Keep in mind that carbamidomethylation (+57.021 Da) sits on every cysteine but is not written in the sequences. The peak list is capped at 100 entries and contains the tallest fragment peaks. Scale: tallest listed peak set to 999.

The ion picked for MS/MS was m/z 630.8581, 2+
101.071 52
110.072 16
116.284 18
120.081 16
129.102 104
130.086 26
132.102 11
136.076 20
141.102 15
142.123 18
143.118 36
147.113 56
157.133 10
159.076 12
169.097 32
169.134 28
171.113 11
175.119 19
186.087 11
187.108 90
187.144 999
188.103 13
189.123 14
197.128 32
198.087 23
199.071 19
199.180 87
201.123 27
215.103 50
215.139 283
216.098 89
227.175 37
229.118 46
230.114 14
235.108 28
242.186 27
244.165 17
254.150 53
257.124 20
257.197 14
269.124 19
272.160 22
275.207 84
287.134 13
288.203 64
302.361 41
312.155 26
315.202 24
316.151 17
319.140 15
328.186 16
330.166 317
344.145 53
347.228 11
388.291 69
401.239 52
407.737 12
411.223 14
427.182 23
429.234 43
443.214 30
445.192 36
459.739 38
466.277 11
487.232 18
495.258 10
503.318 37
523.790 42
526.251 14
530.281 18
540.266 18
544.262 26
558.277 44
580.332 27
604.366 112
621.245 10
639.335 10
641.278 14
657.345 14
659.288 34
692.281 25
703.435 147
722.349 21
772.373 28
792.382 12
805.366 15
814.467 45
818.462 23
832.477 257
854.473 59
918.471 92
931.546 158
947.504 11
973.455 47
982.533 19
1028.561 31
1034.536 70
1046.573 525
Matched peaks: a2 at 187.144; y9 at 1046.573; b3 at 330.166; b2 at 215.139; y7 at 832.477; y8 at 931.546; y6 at 703.435; y5 at 604.366; y1-H2O at 129.102; DV-CO internal at 187.108; y2 at 275.207; y3 at 388.291; y1 at 147.113; DVE internal at 344.145; a4 at 401.239; DV internal at 215.103; LD internal at 229.118; y7-H2O at 814.467; b5 at 558.277; b4 at 429.234; y9 2+ at 523.790; y4 at 503.318; EVTD internal at 445.192; b2-H2O at 197.128; y9-H2O at 1028.561; DVEV internal at 443.214; y10 2+ at 580.332; IK internal at 242.186; VT internal at 201.123; b3-H2O at 312.155; y1-NH3 at 130.086; b5-H2O at 540.266; a5 at 530.281; VTD internal at 316.151; LDV internal at 328.186; y2-H2O at 257.197; b4-H2O at 411.223; b6 at 657.345; y7-H2O 2+ at 407.737; y8 2+ at 466.277; b6-H2O at 639.335
ID: TLDVEVTDIKK
Match confidence: 0.99
Runners-up: nothing close
Matched intensity: 72%
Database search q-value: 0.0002
Neutral mass: 1259.702 Da
Cleavage: one end was not made by the enzyme

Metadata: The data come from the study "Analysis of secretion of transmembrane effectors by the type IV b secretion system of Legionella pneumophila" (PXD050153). The specimen is from Legionella pneumophila. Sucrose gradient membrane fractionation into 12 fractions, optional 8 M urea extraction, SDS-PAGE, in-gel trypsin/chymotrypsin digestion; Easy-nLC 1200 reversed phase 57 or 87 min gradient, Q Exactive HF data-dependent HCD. The digesting enzyme was trypsin. The experiment used HCD for fragmentation.